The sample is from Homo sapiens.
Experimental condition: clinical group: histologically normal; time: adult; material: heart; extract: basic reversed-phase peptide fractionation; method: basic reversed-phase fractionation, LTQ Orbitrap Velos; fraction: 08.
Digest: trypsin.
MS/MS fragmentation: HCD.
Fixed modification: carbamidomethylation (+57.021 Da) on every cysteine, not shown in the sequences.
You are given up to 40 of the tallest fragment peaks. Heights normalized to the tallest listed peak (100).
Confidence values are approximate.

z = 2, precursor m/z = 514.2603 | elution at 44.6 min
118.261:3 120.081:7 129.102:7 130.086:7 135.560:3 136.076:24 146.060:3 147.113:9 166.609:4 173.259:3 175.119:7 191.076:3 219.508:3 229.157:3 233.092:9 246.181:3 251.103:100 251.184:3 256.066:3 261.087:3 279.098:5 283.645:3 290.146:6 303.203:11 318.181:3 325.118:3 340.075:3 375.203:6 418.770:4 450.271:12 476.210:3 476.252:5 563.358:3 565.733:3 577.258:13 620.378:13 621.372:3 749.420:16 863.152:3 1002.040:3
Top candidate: DYQ(+0.98)GLFGVK
Confidence: 99%
Elemental formula: C48H70N10O15; Calculated mass: 1026.5022 Da; Error: +3.7 ppm; Explained intensity: 71%; Bonds covered: 7 of 8; Protein match: Actin-binding LIM protein 1 (ABLIM1, O14639); Neutral mass: 1026.506 Da; Residues whose order the peaks leave open: D1-Y2
Interpreted peaks:
147.113: y1 +K
246.181: y2 +V
303.203: y3 +G
450.271: y4 +F
563.358: y5 +L
620.378: y6 +G
749.420: y7 +Q(+0.98)
279.098: b2 +DY
129.102: y1-18
130.086: y1-17
229.157: y2-17
261.087: b2-18
251.103: a2
318.181: internal GLF
375.203: internal GLFG
120.081: immonium F
136.076: immonium Y